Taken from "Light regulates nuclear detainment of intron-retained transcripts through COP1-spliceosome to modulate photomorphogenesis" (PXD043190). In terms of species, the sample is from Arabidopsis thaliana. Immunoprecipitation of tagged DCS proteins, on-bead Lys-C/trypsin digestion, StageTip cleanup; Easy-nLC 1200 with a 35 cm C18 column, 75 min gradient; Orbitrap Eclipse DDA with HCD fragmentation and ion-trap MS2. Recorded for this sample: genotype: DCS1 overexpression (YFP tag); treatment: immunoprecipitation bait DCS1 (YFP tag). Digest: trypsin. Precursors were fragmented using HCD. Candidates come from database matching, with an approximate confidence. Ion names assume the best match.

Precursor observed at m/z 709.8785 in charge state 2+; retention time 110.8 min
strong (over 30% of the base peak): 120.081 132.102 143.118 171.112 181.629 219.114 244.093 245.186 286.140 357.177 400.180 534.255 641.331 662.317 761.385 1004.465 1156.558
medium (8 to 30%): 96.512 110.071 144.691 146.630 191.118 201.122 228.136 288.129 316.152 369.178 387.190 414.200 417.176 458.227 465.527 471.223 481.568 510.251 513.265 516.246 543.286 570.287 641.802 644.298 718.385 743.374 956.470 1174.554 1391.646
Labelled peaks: y1 +L (132.102); y2 +I (245.186); b2 +FA (219.114); b5 +SEV (534.255); b7 +AG (662.317); b8 +V (761.385); b10 +QD (1004.465); b12 +LG (1174.554); b3-H2O (288.129); b4-H2O (417.176); b5-H2O (516.246); b7-H2O (644.298); b8-H2O (743.374); b12-H2O (1156.558); a2 (191.118); internal VA-CO (143.118); internal VA (171.112); internal VQ (228.136); internal QD (244.093); internal DLG (286.140); internal SEV (316.152); internal QDL (357.177); internal GVQD (400.180); internal QDLG (414.200); imm(F) (120.081)
Plausible peptides: {"FASEVAGVQDLGIL": "99%"}
Modified residues: none
Mass error: -2.0 ppm
Measured neutral mass: 1417.742 Da